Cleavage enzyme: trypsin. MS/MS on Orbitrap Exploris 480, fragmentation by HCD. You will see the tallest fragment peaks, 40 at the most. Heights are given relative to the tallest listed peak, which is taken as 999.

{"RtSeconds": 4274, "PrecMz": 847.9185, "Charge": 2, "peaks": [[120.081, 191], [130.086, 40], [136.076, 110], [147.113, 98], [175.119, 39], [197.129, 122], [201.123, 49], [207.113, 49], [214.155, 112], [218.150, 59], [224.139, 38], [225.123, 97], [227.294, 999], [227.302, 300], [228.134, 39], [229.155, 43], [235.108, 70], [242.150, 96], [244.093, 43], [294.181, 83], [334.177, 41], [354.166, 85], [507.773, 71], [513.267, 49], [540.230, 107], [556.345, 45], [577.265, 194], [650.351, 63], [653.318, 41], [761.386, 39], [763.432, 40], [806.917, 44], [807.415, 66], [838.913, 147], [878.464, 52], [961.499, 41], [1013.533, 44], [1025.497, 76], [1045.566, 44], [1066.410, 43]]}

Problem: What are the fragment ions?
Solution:
120.081  immonium F
130.086  y1-NH3
147.113  y1
214.155  a2
224.139  b2-H2O
225.123  b2-NH3
242.150  b2
294.181  y2
354.166  b3-NH3
540.230  b5-NH3
650.351  y5
653.318  b6-NH3
763.432  y6
838.913  precursor-H2O++
878.464  y7
961.499  y8-CH4SO
1025.497  y8

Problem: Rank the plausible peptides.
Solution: QLEADIM[Oxidation]DINEIFK, probability 99%

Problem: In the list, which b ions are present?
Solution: b2.

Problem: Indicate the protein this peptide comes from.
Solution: Syntaxin-7 (STX7, O15400), residues 177 to 190.

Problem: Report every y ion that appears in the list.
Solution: y1, y2, y5, y6, y7 and y8.